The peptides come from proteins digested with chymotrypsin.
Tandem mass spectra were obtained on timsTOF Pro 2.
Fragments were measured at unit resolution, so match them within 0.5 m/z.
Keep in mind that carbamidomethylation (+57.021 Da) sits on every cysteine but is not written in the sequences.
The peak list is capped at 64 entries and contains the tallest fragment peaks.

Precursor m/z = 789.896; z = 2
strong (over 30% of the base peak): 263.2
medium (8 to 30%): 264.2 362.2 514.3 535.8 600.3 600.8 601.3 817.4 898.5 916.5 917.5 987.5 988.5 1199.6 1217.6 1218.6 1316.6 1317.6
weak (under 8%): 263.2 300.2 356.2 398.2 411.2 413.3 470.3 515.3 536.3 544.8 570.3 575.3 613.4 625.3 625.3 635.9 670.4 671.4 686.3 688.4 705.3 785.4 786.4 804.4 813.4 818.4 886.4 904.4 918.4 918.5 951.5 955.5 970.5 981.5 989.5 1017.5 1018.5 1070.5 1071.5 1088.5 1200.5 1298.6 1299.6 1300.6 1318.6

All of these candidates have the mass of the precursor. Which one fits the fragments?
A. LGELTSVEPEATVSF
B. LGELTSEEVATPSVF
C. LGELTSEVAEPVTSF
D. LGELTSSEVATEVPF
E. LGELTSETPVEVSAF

Answer: D
The counts of b and y ions that match are 4 for A, 4 for B, 4 for C, 13 for D and 4 for E.

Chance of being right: 99%
Peak assignments: 263.2 (y2), 300.2 (b3), 362.2 (y3), 413.3 (b4), 514.3 (b5), 515.3 (b5 13C), 601.3 (b6), 670.4 (b7-H2O), 688.4 (b7), 817.4 (b8), 818.4 (b8 13C), 898.5 (b9-H2O), 916.5 (b9), 917.5 (b9 13C), 987.5 (b10), 1070.5 (b11-H2O), 1071.5 (b11-H2O 13C), 1088.5 (b11), 1199.6 (b12-H2O), 1200.5 (b12-H2O 13C), 1217.6 (b12), 1218.6 (b12 13C), 1298.6 (b13-H2O), 1316.6 (b13), 1317.6 (b13 13C)